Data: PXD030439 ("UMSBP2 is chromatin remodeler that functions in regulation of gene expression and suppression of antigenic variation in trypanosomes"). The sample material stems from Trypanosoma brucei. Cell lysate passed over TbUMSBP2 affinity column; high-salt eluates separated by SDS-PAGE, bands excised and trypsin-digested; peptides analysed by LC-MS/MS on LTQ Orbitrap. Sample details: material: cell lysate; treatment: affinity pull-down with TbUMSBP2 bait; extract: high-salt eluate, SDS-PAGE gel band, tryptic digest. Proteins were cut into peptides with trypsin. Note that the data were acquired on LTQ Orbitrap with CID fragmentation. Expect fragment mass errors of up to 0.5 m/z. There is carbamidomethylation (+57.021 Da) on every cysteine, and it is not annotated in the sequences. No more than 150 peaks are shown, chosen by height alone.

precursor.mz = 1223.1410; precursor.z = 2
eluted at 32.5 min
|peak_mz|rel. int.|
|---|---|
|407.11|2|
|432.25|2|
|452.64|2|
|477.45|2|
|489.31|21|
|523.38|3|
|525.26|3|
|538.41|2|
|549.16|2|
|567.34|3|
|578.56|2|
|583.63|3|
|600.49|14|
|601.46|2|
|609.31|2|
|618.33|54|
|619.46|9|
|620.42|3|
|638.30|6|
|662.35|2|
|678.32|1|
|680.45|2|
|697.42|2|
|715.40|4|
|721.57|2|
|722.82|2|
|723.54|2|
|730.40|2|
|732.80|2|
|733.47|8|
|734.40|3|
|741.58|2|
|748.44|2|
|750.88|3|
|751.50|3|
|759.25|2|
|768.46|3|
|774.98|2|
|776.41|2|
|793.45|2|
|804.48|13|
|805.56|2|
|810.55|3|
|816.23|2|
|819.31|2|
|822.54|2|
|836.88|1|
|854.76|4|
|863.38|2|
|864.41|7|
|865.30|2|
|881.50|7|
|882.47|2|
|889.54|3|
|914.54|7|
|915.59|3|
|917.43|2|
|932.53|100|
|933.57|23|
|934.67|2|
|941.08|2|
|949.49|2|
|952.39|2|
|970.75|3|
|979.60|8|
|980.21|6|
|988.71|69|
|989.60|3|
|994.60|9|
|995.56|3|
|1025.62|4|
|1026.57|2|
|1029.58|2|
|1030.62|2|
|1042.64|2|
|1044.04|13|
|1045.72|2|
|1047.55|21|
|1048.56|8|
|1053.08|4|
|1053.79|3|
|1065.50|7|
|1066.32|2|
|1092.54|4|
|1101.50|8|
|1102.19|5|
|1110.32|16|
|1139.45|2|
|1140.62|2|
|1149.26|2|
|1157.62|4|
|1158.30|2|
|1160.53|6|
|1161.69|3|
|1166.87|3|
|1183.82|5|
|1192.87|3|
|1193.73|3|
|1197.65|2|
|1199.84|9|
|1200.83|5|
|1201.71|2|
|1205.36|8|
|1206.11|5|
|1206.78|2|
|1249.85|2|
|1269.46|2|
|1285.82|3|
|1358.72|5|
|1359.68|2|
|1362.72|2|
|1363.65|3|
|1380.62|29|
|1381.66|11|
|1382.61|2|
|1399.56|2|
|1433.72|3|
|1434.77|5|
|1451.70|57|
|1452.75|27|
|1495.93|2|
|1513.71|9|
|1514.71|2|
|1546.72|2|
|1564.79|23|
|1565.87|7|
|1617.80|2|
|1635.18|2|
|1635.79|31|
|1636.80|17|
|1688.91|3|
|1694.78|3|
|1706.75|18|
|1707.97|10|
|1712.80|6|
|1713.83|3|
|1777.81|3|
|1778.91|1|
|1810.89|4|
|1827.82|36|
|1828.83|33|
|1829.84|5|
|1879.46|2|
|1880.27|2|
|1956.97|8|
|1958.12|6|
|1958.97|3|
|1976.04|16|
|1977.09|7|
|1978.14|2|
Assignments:
y_3: 432.25
y_4: 489.31
y_5: 618.33
y_6: 733.47
y_7: 804.48
y_8: 932.53
y_10: 1160.53
y_12: 1380.62
y_13: 1451.70
y_14: 1564.79
y_15: 1635.79
y_16: 1706.75
y_17: 1777.81
y_17(2+): 889.54
y_19: 1976.04
y_19(2+): 988.71
y_20(2+): 1053.08
y_21(2+): 1110.32
b_5: 567.34
b_8: 810.55
b_9: 881.50
b_10: 994.60
b_11: 1065.50
b_15: 1513.71
b_18: 1827.82
b_19: 1956.97
y_6-H2O: 715.40
y_11-H2O(2+): 600.49
y_12-H2O: 1362.72
y_12-NH3: 1363.65
y_13-H2O: 1433.72
y_13-NH3: 1434.77
y_14-H2O: 1546.72
y_16-H2O: 1688.91
y_20-H2O(2+): 1044.04
b_9-NH3: 864.41
b_18-NH3: 1810.89
y_9 or b_11-H2O: 1047.55
y_21-H2O(2+) or y_21-NH3(2+): 1101.50
y_5 iso1: 619.46
y_6 iso1: 734.40
y_7 iso1: 805.56
b_9-NH3 iso1: 865.30
b_9 iso1: 882.47
y_8 iso1: 933.57
b_10 iso1: 995.56
b_11 iso1: 1066.32
y_10 iso1: 1161.69
y_12 iso1: 1381.66
y_13 iso1: 1452.75
b_15 iso1: 1514.71
y_14 iso1: 1565.87
y_15 iso1: 1636.80
y_17 iso1: 1778.91
b_18 iso1: 1828.83
b_19 iso1: 1958.12
y_19 iso1: 1977.09
Call: IINEPTAAAIAYGLDKADEGKER
Estimated confidence: 0.99
Formula: C106H173N29O37
Explained intensity: 75%
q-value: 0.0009
Neutral mass: 2444.267 Da